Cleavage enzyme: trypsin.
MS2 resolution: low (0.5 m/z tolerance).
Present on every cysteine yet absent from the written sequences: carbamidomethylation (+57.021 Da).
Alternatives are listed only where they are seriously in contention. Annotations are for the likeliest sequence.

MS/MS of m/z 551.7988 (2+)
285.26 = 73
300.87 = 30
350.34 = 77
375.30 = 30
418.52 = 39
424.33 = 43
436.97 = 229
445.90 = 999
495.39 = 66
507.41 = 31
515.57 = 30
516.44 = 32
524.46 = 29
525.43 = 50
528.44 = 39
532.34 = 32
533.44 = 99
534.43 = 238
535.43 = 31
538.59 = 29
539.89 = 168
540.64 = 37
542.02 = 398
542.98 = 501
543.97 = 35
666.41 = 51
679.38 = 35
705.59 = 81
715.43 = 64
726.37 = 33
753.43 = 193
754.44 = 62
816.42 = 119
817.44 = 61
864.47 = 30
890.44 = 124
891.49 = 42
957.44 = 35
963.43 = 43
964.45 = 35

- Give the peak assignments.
  b3: 350.34
y3: 424.33
y7-H2O²⁺ or b4: 436.97
y7²⁺: 445.90
y8²⁺: 495.39
b5-H2O: 532.34
prec-H2O²⁺: 542.98
y5: 666.41
b6: 679.38
y6: 753.43
y6 iso1: 754.44
y7: 890.44
y7 iso1: 891.49

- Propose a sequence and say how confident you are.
  #1 LVHSLEYNK	99%

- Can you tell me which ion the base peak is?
  The ion observed at m/z 445.90 is y7²⁺. It represents the last 7 residues (HSLEYNK), charge 2+.

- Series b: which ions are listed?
  b3 and b6.

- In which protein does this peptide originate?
  MD-2-related lipid-recognition domain-containing protein (CGI_10023300, K1RHT2), residues 799 to 807 (not unique: other genes encoding it, 2).

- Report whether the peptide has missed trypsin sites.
  There are none.